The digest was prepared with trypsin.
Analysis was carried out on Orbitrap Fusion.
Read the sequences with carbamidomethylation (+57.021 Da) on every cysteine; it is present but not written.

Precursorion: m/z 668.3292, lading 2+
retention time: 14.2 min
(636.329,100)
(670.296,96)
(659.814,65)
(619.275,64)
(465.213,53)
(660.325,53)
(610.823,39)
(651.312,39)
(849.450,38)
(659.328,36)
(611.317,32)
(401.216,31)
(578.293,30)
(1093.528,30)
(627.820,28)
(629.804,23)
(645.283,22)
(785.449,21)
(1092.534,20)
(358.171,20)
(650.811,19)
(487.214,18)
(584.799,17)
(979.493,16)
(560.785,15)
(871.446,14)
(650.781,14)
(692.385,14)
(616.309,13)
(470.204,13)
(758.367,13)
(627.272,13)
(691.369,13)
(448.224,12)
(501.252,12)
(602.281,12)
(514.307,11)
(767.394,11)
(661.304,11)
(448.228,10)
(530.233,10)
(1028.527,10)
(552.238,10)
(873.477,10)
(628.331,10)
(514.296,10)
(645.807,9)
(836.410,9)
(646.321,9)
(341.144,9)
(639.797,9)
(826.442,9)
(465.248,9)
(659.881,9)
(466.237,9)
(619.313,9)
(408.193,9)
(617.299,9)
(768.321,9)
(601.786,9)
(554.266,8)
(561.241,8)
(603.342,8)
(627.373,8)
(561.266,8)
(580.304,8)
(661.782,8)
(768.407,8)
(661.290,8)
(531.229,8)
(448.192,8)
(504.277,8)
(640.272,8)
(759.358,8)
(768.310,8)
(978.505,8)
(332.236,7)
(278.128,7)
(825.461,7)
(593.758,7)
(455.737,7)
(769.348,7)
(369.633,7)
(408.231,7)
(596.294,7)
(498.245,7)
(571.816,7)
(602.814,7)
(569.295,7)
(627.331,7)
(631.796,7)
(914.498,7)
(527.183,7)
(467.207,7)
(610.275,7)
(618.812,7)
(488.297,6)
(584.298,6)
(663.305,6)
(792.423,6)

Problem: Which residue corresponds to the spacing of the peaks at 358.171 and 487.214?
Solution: They sit 129.043 apart, and that matches glutamate (E) (residue mass 129.043).

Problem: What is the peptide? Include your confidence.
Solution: DKNEGTLIGNM[+15.9949]K (confidence 99%)

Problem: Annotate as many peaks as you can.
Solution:
  408.193 y3
  465.213 y4
  578.293 y5
  691.369 y6
  792.423 y7
  849.450 y8
  978.505 y9
  1092.534 y10
  610.823 y11++
  358.171 b3
  487.214 b4
  645.283 b6
  758.367 b7
  871.446 b8
  401.216 y4-CH4SO
  448.192 y4-NH3
  514.296 y5-CH4SO
  561.266 y5-NH3
  785.449 y8-CH4SO
  914.498 y9-CH4SO
  341.144 b3-NH3
  627.272 b6-H2O
  455.737 b9-H2O++
  636.329 precursor-CH4SO++
  659.328 precursor-H2O++
  659.814 precursor-NH3++

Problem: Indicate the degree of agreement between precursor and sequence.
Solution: The computed m/z is 668.3323; the error is therefore -4.6 ppm.

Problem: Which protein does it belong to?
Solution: Lipoprotein (NU08_3636, A0A444VV32, Flavobacterium anhuiense), residues 82 to 93.